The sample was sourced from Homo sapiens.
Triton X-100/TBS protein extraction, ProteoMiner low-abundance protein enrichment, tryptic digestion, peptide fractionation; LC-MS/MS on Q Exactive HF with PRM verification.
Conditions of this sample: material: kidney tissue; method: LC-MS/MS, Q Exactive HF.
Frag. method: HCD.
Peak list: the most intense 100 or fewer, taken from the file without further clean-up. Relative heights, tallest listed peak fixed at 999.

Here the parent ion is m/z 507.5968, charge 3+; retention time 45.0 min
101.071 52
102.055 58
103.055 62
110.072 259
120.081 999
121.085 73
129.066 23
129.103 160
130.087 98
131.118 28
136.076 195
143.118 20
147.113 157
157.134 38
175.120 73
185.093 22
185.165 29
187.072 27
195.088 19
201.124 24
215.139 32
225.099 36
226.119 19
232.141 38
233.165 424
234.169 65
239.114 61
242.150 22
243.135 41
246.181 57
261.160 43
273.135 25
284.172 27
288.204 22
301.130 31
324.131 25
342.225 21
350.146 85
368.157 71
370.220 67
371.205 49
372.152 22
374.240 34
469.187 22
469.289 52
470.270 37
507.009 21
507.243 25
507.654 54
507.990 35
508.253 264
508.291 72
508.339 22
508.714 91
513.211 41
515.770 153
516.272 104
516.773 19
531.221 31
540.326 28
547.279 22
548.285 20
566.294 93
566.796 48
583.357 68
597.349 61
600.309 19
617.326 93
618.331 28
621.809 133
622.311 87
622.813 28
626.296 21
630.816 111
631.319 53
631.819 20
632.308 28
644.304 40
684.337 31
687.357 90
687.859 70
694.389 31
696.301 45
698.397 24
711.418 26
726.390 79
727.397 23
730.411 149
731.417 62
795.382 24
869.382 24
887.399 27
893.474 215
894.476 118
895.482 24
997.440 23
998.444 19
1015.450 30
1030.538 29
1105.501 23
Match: FIETHYLNEQVK
Match confidence: near certain
Alternatives: none
Modifications: none
Theoretical neutral mass: 1519.7671 Da
Source protein: Ferritin heavy chain (FTH1, P02794)
Position in protein: 133-144
Measured neutral mass: 1519.769 Da
Matched peaks: 120.081: imm(F) | 233.165: a2 | 110.072: imm(H) | 893.474: y7 | 136.076: imm(Y) | 129.103: y1-H2O | 147.113: y1 | 515.770: y8 2+ | 730.411: y6 | 621.809: y10-H2O 2+ | 894.476: y7 M+1 | 630.816: y10 2+ | 516.272: y8 2+ M+1 | 130.087: y1-NH3 | 617.326: y5 | 566.294: y9 2+ | 687.357: y11 2+ | 622.311: y10-H2O 2+ M+1 | 350.146: internal-ETH-H2O | 121.085: imm(F) M+1 | 368.157: internal-ETH | 687.859: y11 2+ M+1 | 234.169: a2 M+1 | 731.417: y6 M+1 | 239.114: internal-TH | 102.055: imm(E) | 246.181: y2 | 631.319: y10 2+ M+1 | 101.071: imm(Q) | 566.796: y9 2+ M+1 | 261.160: b2 | 243.135: internal-IE | 374.240: y3 | 215.139: internal-IE-CO | 301.130: internal-HY | 531.221: internal-ETHY | 1030.538: y8 | 622.813: y10-H2O 2+ M+2 | 618.331: y5 M+1 | 273.135: internal-HY-CO | 895.482: y7 M+2 | 372.152: internal-NEQ | 631.819: y10 2+ M+2 | 516.773: y8 2+ M+2